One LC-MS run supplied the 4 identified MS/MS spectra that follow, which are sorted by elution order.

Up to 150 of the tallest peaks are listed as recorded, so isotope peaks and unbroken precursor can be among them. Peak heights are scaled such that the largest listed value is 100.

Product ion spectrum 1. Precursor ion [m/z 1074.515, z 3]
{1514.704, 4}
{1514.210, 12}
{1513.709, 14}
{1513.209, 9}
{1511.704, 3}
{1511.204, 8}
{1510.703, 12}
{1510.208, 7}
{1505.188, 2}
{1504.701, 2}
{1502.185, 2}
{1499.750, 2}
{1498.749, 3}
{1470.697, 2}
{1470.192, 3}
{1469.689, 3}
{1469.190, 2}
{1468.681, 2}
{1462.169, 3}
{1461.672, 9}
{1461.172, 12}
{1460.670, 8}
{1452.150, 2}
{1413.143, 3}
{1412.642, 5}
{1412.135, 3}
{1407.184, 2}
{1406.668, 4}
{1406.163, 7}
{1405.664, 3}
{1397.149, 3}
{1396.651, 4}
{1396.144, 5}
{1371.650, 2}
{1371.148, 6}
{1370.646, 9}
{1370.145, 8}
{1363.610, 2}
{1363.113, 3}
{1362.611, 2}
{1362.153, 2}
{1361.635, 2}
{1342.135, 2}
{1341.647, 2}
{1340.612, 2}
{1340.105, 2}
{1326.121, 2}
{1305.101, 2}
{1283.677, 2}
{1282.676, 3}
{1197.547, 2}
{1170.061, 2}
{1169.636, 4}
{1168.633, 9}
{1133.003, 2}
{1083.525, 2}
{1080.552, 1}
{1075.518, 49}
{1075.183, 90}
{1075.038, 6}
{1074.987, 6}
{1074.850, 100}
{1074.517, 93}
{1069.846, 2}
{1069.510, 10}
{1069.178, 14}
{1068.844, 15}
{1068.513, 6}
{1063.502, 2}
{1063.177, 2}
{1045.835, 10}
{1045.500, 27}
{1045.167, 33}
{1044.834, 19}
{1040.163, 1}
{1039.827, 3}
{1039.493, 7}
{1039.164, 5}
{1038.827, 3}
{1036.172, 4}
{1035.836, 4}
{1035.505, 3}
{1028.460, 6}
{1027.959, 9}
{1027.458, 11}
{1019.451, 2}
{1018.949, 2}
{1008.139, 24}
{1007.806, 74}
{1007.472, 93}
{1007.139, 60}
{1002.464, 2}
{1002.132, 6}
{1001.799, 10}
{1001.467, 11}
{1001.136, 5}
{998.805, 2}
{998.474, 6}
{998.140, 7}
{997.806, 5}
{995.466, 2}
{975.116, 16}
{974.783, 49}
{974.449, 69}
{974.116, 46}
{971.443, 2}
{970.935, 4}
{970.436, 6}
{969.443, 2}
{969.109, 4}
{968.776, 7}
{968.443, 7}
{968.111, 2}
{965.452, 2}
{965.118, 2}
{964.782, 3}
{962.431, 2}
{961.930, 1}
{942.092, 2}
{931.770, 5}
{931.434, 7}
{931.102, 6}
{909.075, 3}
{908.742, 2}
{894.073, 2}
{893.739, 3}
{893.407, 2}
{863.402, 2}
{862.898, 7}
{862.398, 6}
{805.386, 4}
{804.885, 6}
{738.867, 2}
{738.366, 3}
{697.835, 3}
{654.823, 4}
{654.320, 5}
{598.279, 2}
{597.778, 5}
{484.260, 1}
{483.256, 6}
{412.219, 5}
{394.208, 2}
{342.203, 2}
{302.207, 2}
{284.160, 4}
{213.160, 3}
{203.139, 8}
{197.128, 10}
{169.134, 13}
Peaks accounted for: 203.139 = y2; 302.207 = y3; 1168.633 = y10; 1282.676 = y11; 1498.749 = y13; 1170.061 = y21²⁺; 1370.145 = y25²⁺; 1405.664 = y26²⁺; 1513.209 = y28²⁺; 197.128 = b2; 284.160 = b3; 412.219 = b4; 483.256 = b5; 597.778 = b12²⁺; 654.320 = b13²⁺; 697.835 = b14²⁺; 804.885 = b16²⁺; 862.398 = b17²⁺; 970.436 = b19²⁺; 1027.458 = b20²⁺; 1133.003 = b22²⁺; 1396.144 = b26²⁺; 1460.670 = b27²⁺; 1510.208 = b28²⁺; 1504.701 = y28-NH3²⁺; 394.208 = b4-H2O; 738.366 = b15-H2O²⁺; 1018.949 = b20-NH3²⁺; 1452.150 = b27-NH3²⁺; 169.134 = a2; 1068.513 = parent-H2O³⁺; 1068.844 = parent-NH3³⁺; 1074.517 = parent³⁺; 213.160 = int VL; 342.203 = int LEV; 484.260 = b5+i; 598.279 = b12²⁺+i; 654.823 = b13²⁺+i; 738.867 = b15-H2O²⁺+i; 805.386 = b16²⁺+i; 862.898 = b17²⁺+i; 863.402 = b17²⁺+2i; 970.935 = b19²⁺+i; 971.443 = b19²⁺+2i; 1019.451 = b20-NH3²⁺+i; 1027.959 = b20²⁺+i; 1028.460 = b20²⁺+2i; 1069.178 = parent-NH3³⁺+i; 1069.510 = parent-NH3³⁺+2i; 1069.846 = parent-NH3³⁺+3i; 1074.850 = parent³⁺+i; 1075.183 = parent³⁺+2i; 1075.518 = parent³⁺+3i; 1169.636 = y10+i; 1283.677 = y11+i; 1370.646 = y25²⁺+i; 1371.148 = y25²⁺+2i; 1371.650 = y25²⁺+3i; 1396.651 = b26²⁺+i; 1397.149 = b26²⁺+2i; 1406.163 = y26²⁺+i; 1406.668 = y26²⁺+2i; 1461.172 = b27²⁺+i; 1461.672 = b27²⁺+2i; 1462.169 = b27²⁺+3i; 1499.750 = y13+i; 1510.703 = b28²⁺+i; 1511.204 = b28²⁺+2i; 1511.704 = b28²⁺+3i; 1513.709 = y28²⁺+i; 1514.210 = y28²⁺+2i; 1514.704 = y28²⁺+3i
Shortlist:
  PVSQAGSQQSSHLSVDDSENPNQRELEVLA: almost certain, 99%
Bond coverage: 16 of 29; Neutral mass: 3220.523 Da

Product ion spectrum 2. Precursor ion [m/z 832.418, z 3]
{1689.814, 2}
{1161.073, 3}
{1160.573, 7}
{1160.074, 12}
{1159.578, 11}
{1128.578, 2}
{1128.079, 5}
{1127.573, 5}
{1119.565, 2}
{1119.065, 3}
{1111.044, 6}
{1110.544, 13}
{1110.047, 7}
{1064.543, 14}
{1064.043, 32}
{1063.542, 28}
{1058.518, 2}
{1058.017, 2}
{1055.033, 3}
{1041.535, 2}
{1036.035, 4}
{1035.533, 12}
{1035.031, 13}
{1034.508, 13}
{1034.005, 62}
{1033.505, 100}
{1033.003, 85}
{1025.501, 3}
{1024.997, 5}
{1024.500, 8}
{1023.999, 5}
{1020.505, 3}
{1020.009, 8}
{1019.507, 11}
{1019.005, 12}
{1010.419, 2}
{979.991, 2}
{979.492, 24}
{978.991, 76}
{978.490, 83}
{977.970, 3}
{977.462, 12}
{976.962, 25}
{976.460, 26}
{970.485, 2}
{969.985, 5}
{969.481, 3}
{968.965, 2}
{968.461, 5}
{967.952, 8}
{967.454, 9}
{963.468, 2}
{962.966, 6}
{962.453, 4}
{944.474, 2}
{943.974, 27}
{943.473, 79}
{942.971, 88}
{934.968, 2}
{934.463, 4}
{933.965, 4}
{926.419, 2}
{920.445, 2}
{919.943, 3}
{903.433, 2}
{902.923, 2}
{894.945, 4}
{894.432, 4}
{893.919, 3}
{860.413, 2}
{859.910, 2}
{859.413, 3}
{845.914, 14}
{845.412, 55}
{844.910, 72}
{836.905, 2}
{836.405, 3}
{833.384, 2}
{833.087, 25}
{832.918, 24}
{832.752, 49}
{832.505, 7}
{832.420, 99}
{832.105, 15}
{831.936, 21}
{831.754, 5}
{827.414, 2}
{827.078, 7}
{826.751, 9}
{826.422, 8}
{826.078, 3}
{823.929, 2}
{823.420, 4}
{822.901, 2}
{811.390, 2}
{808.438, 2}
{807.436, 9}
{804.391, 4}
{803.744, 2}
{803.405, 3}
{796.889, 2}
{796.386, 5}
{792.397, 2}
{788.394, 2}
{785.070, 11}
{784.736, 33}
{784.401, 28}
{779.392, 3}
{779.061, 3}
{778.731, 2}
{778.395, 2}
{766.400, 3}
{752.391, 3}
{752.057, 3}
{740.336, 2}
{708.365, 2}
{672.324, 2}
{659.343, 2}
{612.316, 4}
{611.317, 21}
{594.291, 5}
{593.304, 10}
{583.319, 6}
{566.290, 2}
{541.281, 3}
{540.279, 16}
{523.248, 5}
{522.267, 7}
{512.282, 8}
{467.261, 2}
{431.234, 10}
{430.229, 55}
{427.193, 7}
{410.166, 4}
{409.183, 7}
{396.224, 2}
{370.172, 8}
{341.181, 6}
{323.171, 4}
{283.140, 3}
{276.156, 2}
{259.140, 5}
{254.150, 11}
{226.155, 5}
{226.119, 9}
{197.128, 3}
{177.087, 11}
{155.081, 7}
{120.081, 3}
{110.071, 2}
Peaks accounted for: 740.336 = y8; 926.419 = y9; 796.386 = y15²⁺; 844.910 = y16²⁺; 894.432 = y17²⁺; 1035.031 = y20²⁺; 1063.542 = y21²⁺; 1127.573 = y22²⁺; 784.401 = y23³⁺; 803.405 = y24³⁺; 370.172 = b4; 427.193 = b5; 540.279 = b6; 611.317 = b7; 708.365 = b8; 807.436 = b9; 942.971 = b18²⁺; 978.490 = b19²⁺; 836.405 = y16-NH3²⁺; 1055.033 = y21-NH3²⁺; 1119.065 = y22-NH3²⁺; 409.183 = b5-H2O; 410.166 = b5-NH3; 522.267 = b6-H2O; 523.248 = b6-NH3; 593.304 = b7-H2O; 594.291 = b7-NH3; 933.965 = b18-H2O²⁺; 969.985 = b19-NH3²⁺; 512.282 = a6; 583.319 = a7; 826.422 = parent-H2O³⁺; 832.420 = parent³⁺; 155.081 = int GP; 197.128 = int PV; 226.119 = int PQ; 283.140 = int GPQ; 396.224 = int PQGI; 467.261 = int PQGIA; 110.071 = immonium H; 541.281 = b6+i; 612.316 = b7+i; 784.736 = y23³⁺+i; 785.070 = y23³⁺+2i; 796.889 = y15²⁺+i; 803.744 = y24³⁺+i; 808.438 = b9+i; 826.751 = parent-H2O³⁺+i; 827.078 = parent-H2O³⁺+2i; 827.414 = parent-H2O³⁺+3i; 832.752 = parent³⁺+i; 833.087 = parent³⁺+2i; 836.905 = y16-NH3²⁺+i; 845.412 = y16²⁺+i; 845.914 = y16²⁺+2i; 934.463 = b18-H2O²⁺+i; 934.968 = b18-H2O²⁺+2i; 943.473 = b18²⁺+i; 943.974 = b18²⁺+2i; 944.474 = b18²⁺+3i; 970.485 = b19-NH3²⁺+i; 978.991 = b19²⁺+i; 979.492 = b19²⁺+2i; 979.991 = b19²⁺+3i; 1035.533 = y20²⁺+i; 1036.035 = y20²⁺+2i; 1064.043 = y21²⁺+i; 1064.543 = y21²⁺+2i; 1119.565 = y22-NH3²⁺+i; 1128.079 = y22²⁺+i; 1128.578 = y22²⁺+2i
Shortlist:
  SGPQGIAPVPPPRDLSWEAGHGGNV: almost certain, 99%
Bond coverage: 14 of 24; Neutral mass: 2494.232 Da

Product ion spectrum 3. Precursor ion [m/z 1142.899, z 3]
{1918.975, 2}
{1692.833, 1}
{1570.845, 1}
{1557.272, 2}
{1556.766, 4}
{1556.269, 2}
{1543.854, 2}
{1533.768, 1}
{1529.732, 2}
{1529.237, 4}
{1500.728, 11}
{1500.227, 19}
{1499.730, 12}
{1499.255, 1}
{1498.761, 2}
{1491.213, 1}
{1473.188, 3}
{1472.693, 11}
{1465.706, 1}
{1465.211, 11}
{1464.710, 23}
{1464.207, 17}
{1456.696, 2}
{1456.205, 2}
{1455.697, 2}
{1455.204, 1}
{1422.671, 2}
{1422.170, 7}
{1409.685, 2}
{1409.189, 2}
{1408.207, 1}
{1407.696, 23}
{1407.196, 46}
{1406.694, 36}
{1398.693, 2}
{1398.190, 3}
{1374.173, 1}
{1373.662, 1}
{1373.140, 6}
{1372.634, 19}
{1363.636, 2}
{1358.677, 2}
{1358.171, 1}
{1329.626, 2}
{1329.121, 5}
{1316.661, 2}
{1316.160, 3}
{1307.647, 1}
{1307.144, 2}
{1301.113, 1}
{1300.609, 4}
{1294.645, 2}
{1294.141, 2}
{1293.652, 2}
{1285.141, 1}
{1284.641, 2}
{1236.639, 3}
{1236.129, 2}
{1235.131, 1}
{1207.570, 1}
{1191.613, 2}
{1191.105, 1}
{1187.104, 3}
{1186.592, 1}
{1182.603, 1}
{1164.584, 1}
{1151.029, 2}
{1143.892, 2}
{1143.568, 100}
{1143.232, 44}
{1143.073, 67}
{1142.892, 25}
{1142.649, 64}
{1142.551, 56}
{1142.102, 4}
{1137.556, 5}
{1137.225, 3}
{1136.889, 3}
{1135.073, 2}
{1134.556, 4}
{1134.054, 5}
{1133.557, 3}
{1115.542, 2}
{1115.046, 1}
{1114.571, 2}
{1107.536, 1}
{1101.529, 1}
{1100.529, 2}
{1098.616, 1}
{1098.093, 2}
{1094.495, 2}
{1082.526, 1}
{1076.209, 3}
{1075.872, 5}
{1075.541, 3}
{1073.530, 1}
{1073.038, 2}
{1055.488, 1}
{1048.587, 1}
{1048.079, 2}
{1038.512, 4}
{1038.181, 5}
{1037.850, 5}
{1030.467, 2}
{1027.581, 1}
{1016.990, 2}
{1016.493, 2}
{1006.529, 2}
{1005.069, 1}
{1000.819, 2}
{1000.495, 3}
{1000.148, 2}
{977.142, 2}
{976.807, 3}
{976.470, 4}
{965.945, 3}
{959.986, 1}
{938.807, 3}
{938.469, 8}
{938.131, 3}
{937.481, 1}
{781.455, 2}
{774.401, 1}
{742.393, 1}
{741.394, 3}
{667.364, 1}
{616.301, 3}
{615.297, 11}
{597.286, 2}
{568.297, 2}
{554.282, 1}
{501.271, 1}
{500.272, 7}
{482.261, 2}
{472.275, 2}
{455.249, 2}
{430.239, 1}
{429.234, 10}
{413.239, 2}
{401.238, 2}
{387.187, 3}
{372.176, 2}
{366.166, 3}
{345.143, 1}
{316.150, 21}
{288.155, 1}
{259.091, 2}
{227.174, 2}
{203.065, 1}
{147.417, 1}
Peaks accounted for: 345.143 = y2; 774.401 = y6; 1100.529 = y8; 1016.493 = y16²⁺; 1073.038 = y17²⁺; 1186.592 = y19²⁺; 1236.129 = y20²⁺; 1293.652 = y21²⁺; 1358.171 = y22²⁺; 1406.694 = y23²⁺; 1464.207 = y24²⁺; 1499.730 = y25²⁺; 1556.269 = y26²⁺; 1037.850 = y26³⁺; 1075.541 = y27³⁺; 203.065 = b2; 316.150 = b3; 429.234 = b4; 500.272 = b5; 615.297 = b6; 1055.488 = b10; 1107.536 = b20²⁺; 1082.526 = y8-H2O; 1284.641 = y21-H2O²⁺; 1398.190 = y23-NH3²⁺; 1455.204 = y24-H2O²⁺; 1491.213 = y25-NH3²⁺; 482.261 = b5-H2O; 597.286 = b6-H2O; 288.155 = a3; 401.238 = a4; 472.275 = a5; 1136.889 = parent-H2O³⁺; 1142.892 = parent³⁺; 227.174 = int LL; 413.239 = int DLLA; 430.239 = b4+i; 501.271 = b5+i; 616.301 = b6+i; 1016.990 = y16²⁺+i; 1038.181 = y26³⁺+i; 1038.512 = y26³⁺+2i; 1073.530 = y17²⁺+i; 1075.872 = y27³⁺+i; 1076.209 = y27³⁺+2i; 1101.529 = y8+i; 1137.225 = parent-H2O³⁺+i; 1137.556 = parent-H2O³⁺+2i; 1143.232 = parent³⁺+i; 1143.568 = parent³⁺+2i; 1236.639 = y20²⁺+i; 1285.141 = y21-H2O²⁺+i; 1358.677 = y22²⁺+i; 1398.693 = y23-NH3²⁺+i; 1407.196 = y23²⁺+i; 1407.696 = y23²⁺+2i; 1408.207 = y23²⁺+3i; 1455.697 = y24-H2O²⁺+i; 1456.205 = y24-H2O²⁺+2i; 1456.696 = y24-H2O²⁺+3i; 1464.710 = y24²⁺+i; 1465.211 = y24²⁺+2i; 1465.706 = y24²⁺+3i; 1500.227 = y25²⁺+i; 1500.728 = y25²⁺+2i; 1556.766 = y26²⁺+i; 1557.272 = y26²⁺+2i
Shortlist:
  SDLLADPEDVNILHSEITNHIYYKTISYY: almost certain, 99%
Bond coverage: 15 of 28; Neutral mass: 3425.675 Da

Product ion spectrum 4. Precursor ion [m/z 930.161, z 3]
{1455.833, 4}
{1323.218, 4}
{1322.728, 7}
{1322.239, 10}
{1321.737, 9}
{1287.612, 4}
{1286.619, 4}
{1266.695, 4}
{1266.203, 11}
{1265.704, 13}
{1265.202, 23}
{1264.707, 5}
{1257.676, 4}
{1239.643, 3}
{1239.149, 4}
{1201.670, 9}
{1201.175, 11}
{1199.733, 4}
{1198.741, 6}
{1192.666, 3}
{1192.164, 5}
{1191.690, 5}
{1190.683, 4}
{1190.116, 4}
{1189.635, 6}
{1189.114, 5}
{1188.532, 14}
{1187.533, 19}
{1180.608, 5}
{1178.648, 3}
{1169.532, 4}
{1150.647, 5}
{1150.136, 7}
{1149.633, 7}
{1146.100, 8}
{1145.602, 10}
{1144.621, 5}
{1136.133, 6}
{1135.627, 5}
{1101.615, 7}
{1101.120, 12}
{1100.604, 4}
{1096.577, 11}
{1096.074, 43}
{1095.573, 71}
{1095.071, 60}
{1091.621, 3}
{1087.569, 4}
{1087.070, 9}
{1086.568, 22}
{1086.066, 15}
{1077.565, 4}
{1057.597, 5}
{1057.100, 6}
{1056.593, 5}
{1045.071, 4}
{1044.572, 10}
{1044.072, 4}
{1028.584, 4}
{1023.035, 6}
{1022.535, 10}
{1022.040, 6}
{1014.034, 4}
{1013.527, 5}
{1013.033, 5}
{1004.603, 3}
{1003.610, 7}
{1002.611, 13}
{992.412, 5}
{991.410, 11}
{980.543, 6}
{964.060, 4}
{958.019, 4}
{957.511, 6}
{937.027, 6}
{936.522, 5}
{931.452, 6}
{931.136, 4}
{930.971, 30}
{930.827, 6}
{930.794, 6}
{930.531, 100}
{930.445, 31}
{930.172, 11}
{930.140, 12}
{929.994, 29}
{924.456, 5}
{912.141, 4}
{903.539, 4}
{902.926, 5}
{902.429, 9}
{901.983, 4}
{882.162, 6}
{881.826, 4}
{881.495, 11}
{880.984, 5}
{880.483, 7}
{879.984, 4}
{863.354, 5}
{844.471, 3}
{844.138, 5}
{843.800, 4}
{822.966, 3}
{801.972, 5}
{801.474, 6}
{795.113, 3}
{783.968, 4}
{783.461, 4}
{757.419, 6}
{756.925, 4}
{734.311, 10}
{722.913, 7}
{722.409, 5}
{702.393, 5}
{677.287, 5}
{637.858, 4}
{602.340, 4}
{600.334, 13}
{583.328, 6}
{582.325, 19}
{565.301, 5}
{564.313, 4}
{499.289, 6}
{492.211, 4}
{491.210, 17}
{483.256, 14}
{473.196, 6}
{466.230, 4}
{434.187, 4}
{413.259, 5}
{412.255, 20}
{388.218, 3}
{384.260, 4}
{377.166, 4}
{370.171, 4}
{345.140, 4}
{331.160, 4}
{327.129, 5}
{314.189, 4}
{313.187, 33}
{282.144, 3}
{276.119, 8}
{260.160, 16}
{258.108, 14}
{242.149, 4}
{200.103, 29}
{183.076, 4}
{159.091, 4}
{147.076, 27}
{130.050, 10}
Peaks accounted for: 147.076 = y1; 276.119 = y2; 377.166 = y3; 434.187 = y4; 491.210 = y5; 677.287 = y6; 734.311 = y7; 863.354 = y8; 991.410 = y10; 1187.533 = y12; 1095.071 = y22²⁺; 1145.602 = y23²⁺; 1189.114 = y24²⁺; 200.103 = b2; 313.187 = b3; 412.255 = b4; 499.289 = b5; 600.334 = b6; 801.474 = b16²⁺; 1056.593 = b22²⁺; 1149.633 = b23²⁺; 130.050 = y1-NH3; 258.108 = y2-H2O; 473.196 = y5-H2O; 1169.532 = y12-H2O; 1086.066 = y22-H2O²⁺; 1180.608 = y24-NH3²⁺; 183.076 = b2-NH3; 582.325 = b6-H2O; 384.260 = a4; 242.149 = int QI; 282.144 = int PPS; 345.140 = int GGTE; 159.091 = immonium W; 314.189 = b3+i; 413.259 = b4+i; 492.211 = y5+i; 583.328 = b6-H2O+i; 801.972 = b16²⁺+i; 992.412 = y10+i; 1057.100 = b22²⁺+i; 1057.597 = b22²⁺+2i; 1086.568 = y22-H2O²⁺+i; 1087.070 = y22-H2O²⁺+2i; 1087.569 = y22-H2O²⁺+3i; 1095.573 = y22²⁺+i; 1096.074 = y22²⁺+2i; 1096.577 = y22²⁺+3i; 1146.100 = y23²⁺+i; 1150.136 = b23²⁺+i; 1150.647 = b23²⁺+2i; 1188.532 = y12+i
Shortlist:
  AQIVSTPPSPLAALRVPVGAEGWGGTEQ: almost certain, 99%
Bond coverage: 15 of 27; Neutral mass: 2787.461 Da

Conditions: Sample details: run type: standard. Fragmentation type: HCD. The sample consists of synthetic peptides.